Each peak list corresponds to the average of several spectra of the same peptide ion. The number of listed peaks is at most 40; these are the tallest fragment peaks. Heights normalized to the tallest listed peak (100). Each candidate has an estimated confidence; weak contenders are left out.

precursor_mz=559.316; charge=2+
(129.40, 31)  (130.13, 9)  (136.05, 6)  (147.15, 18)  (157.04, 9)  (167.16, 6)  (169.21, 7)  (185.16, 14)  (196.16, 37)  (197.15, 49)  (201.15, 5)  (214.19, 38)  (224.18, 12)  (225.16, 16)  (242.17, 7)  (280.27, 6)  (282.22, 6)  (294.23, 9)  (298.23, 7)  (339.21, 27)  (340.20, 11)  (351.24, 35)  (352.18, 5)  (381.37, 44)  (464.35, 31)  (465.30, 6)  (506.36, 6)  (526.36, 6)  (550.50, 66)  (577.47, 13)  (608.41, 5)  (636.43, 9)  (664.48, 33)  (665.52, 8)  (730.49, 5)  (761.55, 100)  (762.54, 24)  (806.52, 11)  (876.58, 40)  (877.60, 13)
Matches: {"QIDPSLLGFK": "99%"}
Modifications: none; Monoisotopic mass: 1116.6179 Da; Cleavages seen: 8 of 9
Labelled peaks: 147.15: y(1) +K, 294.23: y(2) +F, 351.24: y(3) +G, 464.35: y(4) +L, 577.47: y(5) +L, 664.48: y(6) +S, 761.55: y(7) +P, 381.37: y(7)++, 876.58: y(8) +D, 242.17: b(2) +QI, 130.13: y(1)-NH3, 224.18: b(2)-H2O, 225.16: b(2)-NH3, 339.21: b(3)-H2O, 636.43: b(6)-H2O, 806.52: b(8)-H2O, 214.19: a(2), 550.50: parent-H2O++, 352.18: y(3) isotope, 465.30: y(4) isotope, 665.52: y(6) isotope, 762.54: y(7) isotope, 877.60: y(8) isotope

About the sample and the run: Origin (species): Zea mays. Precursors were fragmented using HCD. Fragment m/z values are accurate only to about 0.5.